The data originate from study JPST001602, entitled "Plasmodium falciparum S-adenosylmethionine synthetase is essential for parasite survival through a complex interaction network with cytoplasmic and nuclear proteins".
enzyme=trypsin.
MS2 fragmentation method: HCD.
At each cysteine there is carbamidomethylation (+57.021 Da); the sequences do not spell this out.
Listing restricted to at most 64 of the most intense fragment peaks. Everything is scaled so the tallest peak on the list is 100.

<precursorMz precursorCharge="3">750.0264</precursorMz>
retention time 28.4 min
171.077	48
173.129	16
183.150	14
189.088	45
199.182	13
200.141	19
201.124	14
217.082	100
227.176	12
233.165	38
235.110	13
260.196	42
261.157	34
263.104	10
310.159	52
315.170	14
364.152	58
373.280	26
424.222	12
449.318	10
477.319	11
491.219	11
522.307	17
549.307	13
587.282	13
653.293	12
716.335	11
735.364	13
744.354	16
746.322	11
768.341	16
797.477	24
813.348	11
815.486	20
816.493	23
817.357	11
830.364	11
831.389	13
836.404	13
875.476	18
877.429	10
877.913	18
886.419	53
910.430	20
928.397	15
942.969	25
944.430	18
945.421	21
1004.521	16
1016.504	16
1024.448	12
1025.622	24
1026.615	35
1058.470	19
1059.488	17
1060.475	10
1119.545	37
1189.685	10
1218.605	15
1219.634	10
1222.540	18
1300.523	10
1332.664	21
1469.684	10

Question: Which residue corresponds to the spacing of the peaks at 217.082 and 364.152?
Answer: Spacing 147.070 -> phenylalanine (F), residue mass 147.068.

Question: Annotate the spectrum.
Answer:
y_2 260.196
y_3 373.280
y_7 875.476
y_8 1004.521
y_9 1119.545
y_10 1218.605
y_11 1332.664
y_12 1469.684
y_12²⁺ 735.364
y_15²⁺ 886.419
y_16²⁺ 942.969
y_17²⁺ 1016.504
b_2 217.082
b_3 364.152
y_15-H2O²⁺ 877.429
y_15-NH3²⁺ 877.913
a_2 189.088
precursor-NH3³⁺ 744.354
DF-CO internal 235.110
DF internal 263.104

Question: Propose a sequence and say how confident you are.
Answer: TDFITNSHNVDECENVILK
Est. probability: 99%
Close rivals: none
Further peaks fit a co-eluting peptide: ILLHPGPSPLYNNNEYYNK (3+, m/z 749.38): b_2 227.176, y_2 261.157, y_3 424.222, b_4 477.319, y_5 716.335, b_8 815.486, b_10 1025.622